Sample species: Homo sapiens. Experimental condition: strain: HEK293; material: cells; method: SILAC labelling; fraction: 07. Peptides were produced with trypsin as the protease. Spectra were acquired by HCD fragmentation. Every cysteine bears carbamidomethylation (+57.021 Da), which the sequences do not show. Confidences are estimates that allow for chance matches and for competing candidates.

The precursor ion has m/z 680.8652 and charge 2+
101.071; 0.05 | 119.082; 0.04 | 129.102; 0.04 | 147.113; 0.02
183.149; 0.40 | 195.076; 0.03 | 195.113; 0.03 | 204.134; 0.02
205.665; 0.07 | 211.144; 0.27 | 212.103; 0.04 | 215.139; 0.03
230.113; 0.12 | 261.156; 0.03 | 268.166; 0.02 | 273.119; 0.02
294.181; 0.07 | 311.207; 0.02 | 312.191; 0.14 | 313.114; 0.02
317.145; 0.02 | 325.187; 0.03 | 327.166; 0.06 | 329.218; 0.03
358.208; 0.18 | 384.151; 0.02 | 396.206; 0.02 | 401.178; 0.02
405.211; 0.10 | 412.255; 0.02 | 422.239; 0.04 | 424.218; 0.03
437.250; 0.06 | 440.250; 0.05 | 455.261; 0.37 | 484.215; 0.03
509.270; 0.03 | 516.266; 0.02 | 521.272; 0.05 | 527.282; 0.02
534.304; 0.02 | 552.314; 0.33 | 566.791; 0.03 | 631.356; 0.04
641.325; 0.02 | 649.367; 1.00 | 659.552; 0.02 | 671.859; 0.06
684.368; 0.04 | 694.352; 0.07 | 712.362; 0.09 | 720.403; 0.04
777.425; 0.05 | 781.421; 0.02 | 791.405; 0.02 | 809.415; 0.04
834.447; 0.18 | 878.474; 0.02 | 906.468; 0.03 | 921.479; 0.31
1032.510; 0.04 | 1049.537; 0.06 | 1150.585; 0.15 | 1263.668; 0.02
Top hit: PLTQSGGAPPPPGGK
Match probability: 0.99
Alternatives: none close
Mods: none; Molecular formula: C60H97N17O19; Mass error: +0.9 ppm; Taxon: Homo sapiens; Stretches of unproven order: none
Fragment assignments: 649.37 [y7], 183.15 [a2], 455.26 [y5], 552.31 [y6], 921.48 [y11], 211.14 [b2], 358.21 [y4], 834.45 [y10], 1150.59 [y13], 312.19 [b3], 230.11 [int(TQ)], 712.36 [b8], 294.18 [b3-H2O], 694.35 [b8-H2O], 671.86 [p-H2O(2+)], 1049.54 [y12], 440.25 [b4], 101.07 [immonium Q], 777.43 [y9], 1032.51 [y12-NH3], 422.24 [b4-H2O], 129.10 [y1-H2O], 684.37 [a8], 809.42 [b9], 720.40 [y8], 212.10 [int(PGG)], 325.19 [y7(2+)], 195.11 [int(PP)], 261.16 [y3], 215.14 [int(LT)], 906.47 [b10], 566.79 [y13-H2O(2+)], 509.27 [b5-H2O], 204.13 [y2], 516.27 [y12-H2O(2+)], 1263.67 [y14], 781.42 [a9], 317.15 [int(TQS)], 527.28 [b5], 273.12 [int(QSG)], 147.11 [y1], 791.41 [b9-H2O], 412.26 [a4], 641.33 [b7], 878.47 [a10]